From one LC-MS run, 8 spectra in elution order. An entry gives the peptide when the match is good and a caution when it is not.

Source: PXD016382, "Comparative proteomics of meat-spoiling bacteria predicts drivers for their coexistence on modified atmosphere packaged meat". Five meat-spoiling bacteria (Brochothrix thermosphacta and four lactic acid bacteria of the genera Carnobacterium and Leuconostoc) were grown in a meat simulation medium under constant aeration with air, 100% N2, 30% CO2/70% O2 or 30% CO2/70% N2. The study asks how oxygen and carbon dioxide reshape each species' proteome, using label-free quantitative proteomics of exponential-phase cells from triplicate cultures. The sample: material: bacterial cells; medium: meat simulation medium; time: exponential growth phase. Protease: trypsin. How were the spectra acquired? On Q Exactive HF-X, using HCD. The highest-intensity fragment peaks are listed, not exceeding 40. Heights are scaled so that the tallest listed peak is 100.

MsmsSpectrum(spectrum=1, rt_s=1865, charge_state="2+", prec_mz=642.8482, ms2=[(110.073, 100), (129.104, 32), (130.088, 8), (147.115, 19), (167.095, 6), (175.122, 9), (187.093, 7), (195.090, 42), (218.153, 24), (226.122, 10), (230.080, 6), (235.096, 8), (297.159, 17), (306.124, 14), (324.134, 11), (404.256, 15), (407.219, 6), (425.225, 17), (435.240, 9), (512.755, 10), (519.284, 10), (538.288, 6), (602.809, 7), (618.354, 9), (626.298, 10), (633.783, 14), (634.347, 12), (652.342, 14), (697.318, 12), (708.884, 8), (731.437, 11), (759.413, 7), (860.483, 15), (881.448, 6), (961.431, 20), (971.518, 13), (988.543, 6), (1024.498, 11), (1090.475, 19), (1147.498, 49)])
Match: AN[Ammonia-loss]KQELVDSVAK - more likely than not, 70% / something unlisted - less likely, 30%
Peak labels: y1-H2O at 129.104 | y2 at 218.153 | y1 at 147.115 | b3 at 297.159 | y8 at 860.483 | y4 at 404.256 | y9-NH3 at 971.518 | y7 at 731.437 | y5 at 519.284 | y6 at 618.354 | y1-NH3 at 130.088 | b8 at 881.448 | y9 at 988.543

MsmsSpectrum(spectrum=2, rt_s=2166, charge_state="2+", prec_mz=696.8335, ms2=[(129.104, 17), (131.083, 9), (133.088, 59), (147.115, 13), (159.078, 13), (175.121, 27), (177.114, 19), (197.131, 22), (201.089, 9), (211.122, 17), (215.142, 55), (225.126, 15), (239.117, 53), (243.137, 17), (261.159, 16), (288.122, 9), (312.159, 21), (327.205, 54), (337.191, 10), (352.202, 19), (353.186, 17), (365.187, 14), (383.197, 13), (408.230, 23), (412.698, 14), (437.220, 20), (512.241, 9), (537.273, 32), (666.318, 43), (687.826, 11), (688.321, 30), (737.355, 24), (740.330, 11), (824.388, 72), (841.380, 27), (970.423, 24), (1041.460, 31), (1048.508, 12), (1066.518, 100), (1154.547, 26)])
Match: unknown

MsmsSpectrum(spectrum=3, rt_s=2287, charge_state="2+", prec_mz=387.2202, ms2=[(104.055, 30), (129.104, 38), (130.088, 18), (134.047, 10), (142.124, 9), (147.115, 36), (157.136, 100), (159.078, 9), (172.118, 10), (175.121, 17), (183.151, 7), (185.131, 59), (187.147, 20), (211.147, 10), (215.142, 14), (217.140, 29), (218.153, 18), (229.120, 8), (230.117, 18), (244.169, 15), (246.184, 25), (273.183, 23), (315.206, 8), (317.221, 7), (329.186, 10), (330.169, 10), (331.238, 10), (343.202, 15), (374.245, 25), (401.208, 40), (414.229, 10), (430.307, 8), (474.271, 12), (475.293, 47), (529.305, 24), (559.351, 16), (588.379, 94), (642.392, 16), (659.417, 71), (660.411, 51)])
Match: MLKPLGD - more likely than not, 75% / something unlisted - less likely, 25%
Peak labels: y4 at 401.208 | Imm-M at 104.055 | a2 at 217.140 | y5 at 529.305 | y6 at 642.392 | y1 at 134.047

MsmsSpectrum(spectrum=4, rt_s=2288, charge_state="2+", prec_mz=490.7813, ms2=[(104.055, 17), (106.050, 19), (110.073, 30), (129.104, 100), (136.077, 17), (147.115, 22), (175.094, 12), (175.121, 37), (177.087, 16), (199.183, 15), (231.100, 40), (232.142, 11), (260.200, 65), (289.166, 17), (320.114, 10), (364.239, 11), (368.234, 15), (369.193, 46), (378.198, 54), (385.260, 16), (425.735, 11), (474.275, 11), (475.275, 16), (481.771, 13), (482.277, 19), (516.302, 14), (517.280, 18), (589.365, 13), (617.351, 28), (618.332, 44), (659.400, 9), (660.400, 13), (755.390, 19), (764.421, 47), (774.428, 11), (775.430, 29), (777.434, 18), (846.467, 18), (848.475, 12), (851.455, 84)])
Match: KSFTMPLR with an M+1 precursor - almost certain, 99%
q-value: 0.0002
Peak labels: y7 at 851.455 | y6 at 764.421 | y1 at 175.121 | y5 at 617.351 | Imm-M at 104.055 | y3 at 385.260 | y3-NH3 at 368.234 | y4 at 516.302

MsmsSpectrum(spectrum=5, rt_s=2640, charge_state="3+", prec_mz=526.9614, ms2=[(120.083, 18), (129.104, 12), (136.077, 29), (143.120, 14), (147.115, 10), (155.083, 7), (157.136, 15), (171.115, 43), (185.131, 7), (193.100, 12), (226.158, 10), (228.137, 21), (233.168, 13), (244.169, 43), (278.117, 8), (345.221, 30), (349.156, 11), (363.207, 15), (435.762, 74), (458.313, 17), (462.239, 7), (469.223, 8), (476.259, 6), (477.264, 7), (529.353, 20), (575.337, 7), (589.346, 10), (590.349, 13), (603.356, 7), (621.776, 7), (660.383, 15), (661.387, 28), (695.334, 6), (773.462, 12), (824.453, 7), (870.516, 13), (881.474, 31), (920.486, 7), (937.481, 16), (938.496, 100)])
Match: PKPEDAPSDLAIIGR - highly likely, 85% / something unlisted - less likely, 15%
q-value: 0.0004
Peak labels: y5 at 529.353 | y4 at 458.313 | b2 at 226.158 | b9^2 at 469.223

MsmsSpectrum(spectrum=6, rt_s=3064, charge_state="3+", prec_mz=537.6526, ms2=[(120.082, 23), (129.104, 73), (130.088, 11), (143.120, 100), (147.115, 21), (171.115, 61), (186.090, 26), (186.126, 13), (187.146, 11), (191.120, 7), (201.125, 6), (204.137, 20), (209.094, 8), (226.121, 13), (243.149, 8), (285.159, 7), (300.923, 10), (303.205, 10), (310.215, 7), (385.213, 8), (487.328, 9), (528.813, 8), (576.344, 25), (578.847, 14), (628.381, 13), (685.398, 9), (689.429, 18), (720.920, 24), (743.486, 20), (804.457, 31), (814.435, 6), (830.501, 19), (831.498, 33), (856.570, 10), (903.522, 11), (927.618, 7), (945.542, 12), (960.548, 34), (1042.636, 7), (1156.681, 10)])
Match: AVANVNDAIAK[Carbamidomethyl]ALVGK - more likely than not, 75% / something unlisted - less likely, 25%
Peak labels: a2 at 143.120 | y1-H2O at 129.104 | b2 at 171.115 | int. AN at 186.090 | y14^2 at 720.920 | y1 at 147.115 | y2 at 204.137 | y7 at 743.486 | y11^2 at 578.847 | y12^2 at 628.381 | y2-H2O at 186.126 | y1-NH3 at 130.088 | y11 at 1156.681 | y8 at 856.570 | y3 at 303.205 | y5 at 487.328 | y13^2 at 685.398 | y10 at 1042.636 | y9 at 927.618 | int. VAN at 285.159

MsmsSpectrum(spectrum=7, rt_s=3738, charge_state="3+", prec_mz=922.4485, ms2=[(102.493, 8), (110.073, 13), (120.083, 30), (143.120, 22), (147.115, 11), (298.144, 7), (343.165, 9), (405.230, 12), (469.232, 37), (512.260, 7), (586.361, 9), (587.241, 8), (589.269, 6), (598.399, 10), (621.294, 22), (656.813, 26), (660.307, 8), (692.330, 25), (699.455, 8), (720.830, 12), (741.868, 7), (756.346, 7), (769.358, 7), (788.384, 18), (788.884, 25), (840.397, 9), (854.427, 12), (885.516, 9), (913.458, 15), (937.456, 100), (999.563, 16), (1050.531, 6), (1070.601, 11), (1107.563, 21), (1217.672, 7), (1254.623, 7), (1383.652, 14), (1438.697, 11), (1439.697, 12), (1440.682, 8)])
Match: AN[Deamidated]GFNVLHPMGWDAFGLPAEQYAMK - more likely than not, 75% / ANGFN[Deamidated]VLHPMGWDAFGLPAEQYAMK - less likely, 10% / something unlisted - less likely, 15%
Peak labels (first sequence): y8 at 937.456 | y8^2 at 469.232 | Imm-F at 120.083 | y10 at 1107.563 | Imm-H at 110.073 | b8 at 854.427 | b13^2 at 720.830 | y1 at 147.115 | y7 at 840.397 | int. PAEQYA at 660.307 | y11 at 1254.623 | b14^2 at 756.346 | y6 at 769.358 | int. PAE at 298.144 | y4 at 512.260 | int. PAEQY at 589.269 | y9 at 1050.531

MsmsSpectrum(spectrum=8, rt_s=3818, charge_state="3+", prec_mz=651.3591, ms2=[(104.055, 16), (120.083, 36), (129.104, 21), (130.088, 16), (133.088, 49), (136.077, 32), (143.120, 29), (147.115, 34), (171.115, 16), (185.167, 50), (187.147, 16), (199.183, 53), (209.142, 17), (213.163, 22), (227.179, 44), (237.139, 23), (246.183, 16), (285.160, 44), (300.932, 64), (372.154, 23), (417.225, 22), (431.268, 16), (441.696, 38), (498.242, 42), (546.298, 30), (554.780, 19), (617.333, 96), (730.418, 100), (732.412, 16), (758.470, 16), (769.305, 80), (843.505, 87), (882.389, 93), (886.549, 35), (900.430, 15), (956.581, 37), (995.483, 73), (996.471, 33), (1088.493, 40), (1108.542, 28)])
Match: QDHMEQILIILADNAVK with an M+1 precursor - almost certain, 99%
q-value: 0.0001
Peak labels: y7 at 730.418 | y6 at 617.333 | b7 at 882.389 | y8 at 843.505 | b6 at 769.305 | b8 at 995.483 | int. IL-CO at 199.183 | int. IL at 227.179 | int. NAV at 285.160 | b8^2 at 498.242 | b7^2 at 441.696 | y9 at 956.581 | y1 at 147.115 | y5 at 546.298 | int. AV-CO at 143.120 | b9 at 1108.542 | int. ADNA at 372.154 | y1-H2O at 129.104 | b9^2 at 554.780 | int. AV at 171.115 | y1-NH3 at 130.088 | y2 at 246.183 | y4 at 431.268 | Imm-M at 104.055